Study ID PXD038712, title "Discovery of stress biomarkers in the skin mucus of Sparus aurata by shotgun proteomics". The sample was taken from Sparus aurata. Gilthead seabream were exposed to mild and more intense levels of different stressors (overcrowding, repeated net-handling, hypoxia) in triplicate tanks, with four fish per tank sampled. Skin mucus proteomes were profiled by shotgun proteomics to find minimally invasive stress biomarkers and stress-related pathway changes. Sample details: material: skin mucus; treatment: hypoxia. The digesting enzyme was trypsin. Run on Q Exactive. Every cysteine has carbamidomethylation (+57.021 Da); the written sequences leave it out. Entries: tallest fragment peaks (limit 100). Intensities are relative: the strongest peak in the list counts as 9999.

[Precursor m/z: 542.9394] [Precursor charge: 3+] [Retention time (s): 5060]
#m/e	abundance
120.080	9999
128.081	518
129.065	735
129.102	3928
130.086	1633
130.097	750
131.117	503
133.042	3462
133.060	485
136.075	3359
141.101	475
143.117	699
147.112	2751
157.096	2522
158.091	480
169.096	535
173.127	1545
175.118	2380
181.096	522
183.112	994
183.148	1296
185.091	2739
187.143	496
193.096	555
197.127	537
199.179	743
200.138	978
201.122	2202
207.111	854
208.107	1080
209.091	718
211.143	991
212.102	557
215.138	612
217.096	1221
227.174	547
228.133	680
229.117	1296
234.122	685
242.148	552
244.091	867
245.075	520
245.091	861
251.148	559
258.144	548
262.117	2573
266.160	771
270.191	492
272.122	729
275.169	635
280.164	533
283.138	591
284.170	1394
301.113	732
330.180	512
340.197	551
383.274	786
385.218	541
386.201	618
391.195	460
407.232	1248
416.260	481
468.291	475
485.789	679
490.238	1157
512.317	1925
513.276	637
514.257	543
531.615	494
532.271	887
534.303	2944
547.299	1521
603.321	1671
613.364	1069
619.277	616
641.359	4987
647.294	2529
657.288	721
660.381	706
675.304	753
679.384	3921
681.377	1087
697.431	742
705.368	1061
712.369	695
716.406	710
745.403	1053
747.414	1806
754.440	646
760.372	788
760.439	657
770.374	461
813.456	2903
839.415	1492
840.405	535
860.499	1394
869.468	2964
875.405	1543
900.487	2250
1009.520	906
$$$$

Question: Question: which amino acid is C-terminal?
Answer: K (lysine).

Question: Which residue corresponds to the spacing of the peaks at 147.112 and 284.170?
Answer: They sit 137.058 apart, and that matches histidine (H) (residue mass 137.059).

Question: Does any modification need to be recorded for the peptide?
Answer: Modifications to report: none.

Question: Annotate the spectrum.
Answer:
120.080  F immonium
129.102  y1-H2O
130.086  y1-NH3
133.042  C(cam) immonium
147.112  y1
234.122  a2
245.091  b2-NH3
262.117  b2
266.160  y2-H2O
283.138  int. PNA
284.170  y2
301.113  int. DQG
340.197  y6(2+)
468.291  y4
675.304  b6
679.384  y6
770.374  b7-H2O
839.415  y7
1009.520  y9

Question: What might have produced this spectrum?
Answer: FNIDQGLCPNALHK
Confidence: almost certain
Probably co-isolated: SPSPLIWER (2+, m/z 542.79): y1 175.118, b2 185.091, b3 272.122, y3 490.238, y4 603.321, y5 716.406, y6 813.456, y7 900.487